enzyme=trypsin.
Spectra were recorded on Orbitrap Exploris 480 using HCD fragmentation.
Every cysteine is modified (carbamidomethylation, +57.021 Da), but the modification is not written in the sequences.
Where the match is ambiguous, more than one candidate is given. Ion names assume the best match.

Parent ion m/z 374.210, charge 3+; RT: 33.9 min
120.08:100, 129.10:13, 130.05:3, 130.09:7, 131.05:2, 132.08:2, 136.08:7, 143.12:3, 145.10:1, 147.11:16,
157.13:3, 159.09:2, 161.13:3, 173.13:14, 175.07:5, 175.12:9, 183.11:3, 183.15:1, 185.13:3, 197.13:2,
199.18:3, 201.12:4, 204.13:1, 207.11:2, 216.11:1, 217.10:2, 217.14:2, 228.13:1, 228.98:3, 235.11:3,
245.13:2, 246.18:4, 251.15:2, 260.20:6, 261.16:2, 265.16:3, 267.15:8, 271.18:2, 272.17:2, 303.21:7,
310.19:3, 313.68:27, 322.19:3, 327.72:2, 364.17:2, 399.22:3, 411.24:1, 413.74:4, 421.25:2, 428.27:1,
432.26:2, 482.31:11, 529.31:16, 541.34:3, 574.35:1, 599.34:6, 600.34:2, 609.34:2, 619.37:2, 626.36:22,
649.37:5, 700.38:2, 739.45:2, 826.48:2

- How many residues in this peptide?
  9 residues in total.

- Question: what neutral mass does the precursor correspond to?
  Taking the proton mass 1.00728 off the m/z and then multiplying by 3 gives 1119.608 Da.

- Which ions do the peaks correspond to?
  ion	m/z
F immonium	120.08
SL-CO internal	173.13
y1	175.12
SL-H2O internal	183.11
SL internal	201.12
FS-CO internal	207.11
FS-H2O internal	217.10
FS internal	235.11
y4++	265.16
a2	267.15
y2	303.21
y5++	313.68
b3-H2O	364.17
y7++	413.74
y3	432.26
y4	529.31
y5-NH3	609.34
y5	626.36
y6	739.45
y7	826.48

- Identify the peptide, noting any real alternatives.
  1. FFSLPPEKR	secure, 99%

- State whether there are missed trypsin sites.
  Missed cleavage count: 1; located after K8.

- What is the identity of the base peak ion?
  The peak at m/z 120.08 is assigned to F immonium, which represents the immonium ion of phenylalanine.

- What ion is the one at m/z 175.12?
  m/z 175.12 is due to y1, that is, the last residue (R), charge 1+.